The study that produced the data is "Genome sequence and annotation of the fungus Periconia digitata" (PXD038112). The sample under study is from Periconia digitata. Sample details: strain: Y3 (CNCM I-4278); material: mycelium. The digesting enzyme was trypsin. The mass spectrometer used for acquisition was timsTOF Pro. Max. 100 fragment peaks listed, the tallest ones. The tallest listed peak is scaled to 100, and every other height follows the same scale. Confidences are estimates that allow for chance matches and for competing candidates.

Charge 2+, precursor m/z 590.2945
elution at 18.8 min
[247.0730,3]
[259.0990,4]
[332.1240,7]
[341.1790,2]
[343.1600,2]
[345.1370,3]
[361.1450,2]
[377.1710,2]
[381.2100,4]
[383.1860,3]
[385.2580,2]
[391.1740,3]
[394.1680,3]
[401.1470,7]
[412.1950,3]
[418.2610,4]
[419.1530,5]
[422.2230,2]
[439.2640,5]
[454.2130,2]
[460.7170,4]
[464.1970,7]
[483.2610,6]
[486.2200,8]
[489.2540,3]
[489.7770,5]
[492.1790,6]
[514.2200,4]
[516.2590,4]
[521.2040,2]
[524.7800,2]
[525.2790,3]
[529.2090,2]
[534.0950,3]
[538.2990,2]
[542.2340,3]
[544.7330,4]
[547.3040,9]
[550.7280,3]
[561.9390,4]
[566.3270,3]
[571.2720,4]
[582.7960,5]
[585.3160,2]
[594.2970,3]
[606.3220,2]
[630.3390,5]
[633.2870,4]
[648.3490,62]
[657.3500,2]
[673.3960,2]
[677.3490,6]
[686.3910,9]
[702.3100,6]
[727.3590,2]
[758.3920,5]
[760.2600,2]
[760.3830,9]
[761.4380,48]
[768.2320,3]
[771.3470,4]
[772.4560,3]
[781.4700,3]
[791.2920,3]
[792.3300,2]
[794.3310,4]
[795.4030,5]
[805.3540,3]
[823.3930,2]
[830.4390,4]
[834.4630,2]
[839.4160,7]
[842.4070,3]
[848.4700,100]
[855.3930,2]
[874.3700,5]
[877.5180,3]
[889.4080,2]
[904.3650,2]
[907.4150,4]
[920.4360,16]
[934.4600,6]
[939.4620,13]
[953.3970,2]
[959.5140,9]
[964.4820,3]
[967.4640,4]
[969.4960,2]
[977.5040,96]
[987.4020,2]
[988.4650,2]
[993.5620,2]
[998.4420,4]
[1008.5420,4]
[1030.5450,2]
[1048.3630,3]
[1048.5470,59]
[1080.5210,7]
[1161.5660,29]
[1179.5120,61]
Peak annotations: y4 (418.2610) | y5 +E (547.3040) | y6 +T (648.3490) | y7 +I (761.4380) | y8 +S (848.4700) | y9 +E (977.5040) | y9++ (489.2540) | y10 +A (1048.5470) | y10++ (524.7800) | b3 +MAE (332.1240) | b4 +S (419.1530) | b6 +IT (633.2870) | y6-H2O (630.3390) | y8-H2O (830.4390) | y9-H2O (959.5140) | y10-H2O (1030.5450) | y10-NH3++ (516.2590) | b4-H2O (401.1470) | b5-H2O (514.2200)
Rank 1: MAESITEGTLK, firm, 99%
Mods: none | Chemical formula: C49H86N12O19S | Precursor mass error: -9.2 ppm | Protein match: dihydrolipoyllysine-residue succinyltransferase (PDIGIT_LOCUS12070, A0A9W4UNH5) | Residues: 141-151 | Cleavage: one end was not made by the enzyme | Order taken from the database: G8-K11